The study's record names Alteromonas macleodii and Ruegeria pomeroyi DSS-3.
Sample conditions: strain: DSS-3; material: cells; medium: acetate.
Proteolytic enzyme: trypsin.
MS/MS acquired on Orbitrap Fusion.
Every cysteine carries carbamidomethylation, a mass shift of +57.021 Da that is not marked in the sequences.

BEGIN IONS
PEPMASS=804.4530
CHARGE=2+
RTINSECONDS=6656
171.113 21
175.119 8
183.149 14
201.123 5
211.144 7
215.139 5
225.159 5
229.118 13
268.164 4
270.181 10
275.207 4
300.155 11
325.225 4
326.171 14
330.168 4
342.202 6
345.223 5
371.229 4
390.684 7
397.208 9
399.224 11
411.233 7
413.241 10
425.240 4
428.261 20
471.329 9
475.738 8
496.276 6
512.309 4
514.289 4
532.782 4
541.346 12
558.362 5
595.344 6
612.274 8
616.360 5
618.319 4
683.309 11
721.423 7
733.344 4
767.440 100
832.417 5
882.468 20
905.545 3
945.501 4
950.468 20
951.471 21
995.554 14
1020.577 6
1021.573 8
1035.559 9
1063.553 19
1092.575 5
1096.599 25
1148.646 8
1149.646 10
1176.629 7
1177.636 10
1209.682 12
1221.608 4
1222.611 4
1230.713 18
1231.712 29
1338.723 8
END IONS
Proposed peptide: VAVELTLDPELPGVR
P(correct): 99%
Mass error: -1.0 ppm
Backbone bonds with an ion: 10 of 14
Protein: Cyclic pyranopterin monophosphate synthase (moaC, Q5LRH6)
Position in protein: 83-97
Protein's organism: Ruegeria pomeroyi
Precursor neutral mass: 1606.891 Da
Stretches of unproven order: V1-A2, P9-E10, P12-V14
Fragment matches: 767.440 [y7]; 1096.599 [y10]; 171.113 [b2]; 882.468 [y8]; 428.261 [y4]; 995.554 [y9]; 183.149 [internal-LP-CO]; 326.171 [internal-LDP]; 229.118 [internal-VE]; 541.346 [y5]; 1209.682 [y11]; 300.155 [internal-AVE]; 399.224 [b4]; 413.241 [internal-AVEL]; 270.181 [b3]; 397.208 [internal-ELPG]; 1338.723 [y12]; 175.119 [y1]; 411.233 [y4-NH3]; 211.144 [internal-LP]; 595.344 [b6-H2O]; 342.202 [internal-VEL]; 215.139 [internal-LT]; 201.123 [internal-VE-CO]; 512.309 [b5]; 371.229 [a4]; 268.164 [internal-LPG]; 330.168 [internal-TLD]